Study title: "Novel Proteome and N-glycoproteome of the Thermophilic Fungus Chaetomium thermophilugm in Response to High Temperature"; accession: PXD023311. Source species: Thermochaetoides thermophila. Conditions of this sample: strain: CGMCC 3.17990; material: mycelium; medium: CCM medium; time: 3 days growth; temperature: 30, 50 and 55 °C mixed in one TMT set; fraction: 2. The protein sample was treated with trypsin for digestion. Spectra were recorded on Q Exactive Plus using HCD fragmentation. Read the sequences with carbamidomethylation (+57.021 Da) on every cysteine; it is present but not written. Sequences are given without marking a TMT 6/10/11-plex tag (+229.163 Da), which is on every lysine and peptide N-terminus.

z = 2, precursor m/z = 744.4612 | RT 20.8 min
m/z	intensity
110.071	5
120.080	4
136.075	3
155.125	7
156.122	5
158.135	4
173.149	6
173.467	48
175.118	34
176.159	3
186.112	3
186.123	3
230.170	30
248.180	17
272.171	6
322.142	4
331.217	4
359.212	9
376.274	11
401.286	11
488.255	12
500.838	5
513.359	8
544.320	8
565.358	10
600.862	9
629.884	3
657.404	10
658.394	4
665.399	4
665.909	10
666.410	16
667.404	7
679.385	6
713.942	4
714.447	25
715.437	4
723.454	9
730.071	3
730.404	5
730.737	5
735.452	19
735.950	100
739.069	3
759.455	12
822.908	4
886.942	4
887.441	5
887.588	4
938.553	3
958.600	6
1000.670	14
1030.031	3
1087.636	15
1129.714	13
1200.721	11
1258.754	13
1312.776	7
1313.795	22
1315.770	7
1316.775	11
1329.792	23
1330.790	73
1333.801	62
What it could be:
1. EEIKEILR: 0.99
PTMs: only the fixed ones
Formula: C61[13C]8H120N14[15N]2O19
Backbone bonds with an ion: 7 of 7
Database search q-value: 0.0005
Source protein: C2H2-type domain-containing protein (CTHT_0063690, G0SEG7)
Protein positions: 510-517
Protein's organism: Chaetomium thermophilum
Measured neutral mass: 1486.908 Da
Order not fixed by the main ion series: none
Explained peaks: 175.118 y1 | 230.170 intact tag | 331.217 a1 | 359.212 b1 | 401.286 y3 | 488.255 b2 | 500.838 y6++ | 544.320 b5++ | 565.358 y7++ | 600.862 b6++ | 657.404 b7++ | 735.452 precursor-H2O++ | 735.950 precursor-NH3++ | 887.588 y5 | 958.600 b4 | 1000.670 y6 | 1087.636 b5 | 1129.714 y7 | 1200.721 b6 | 1313.795 b7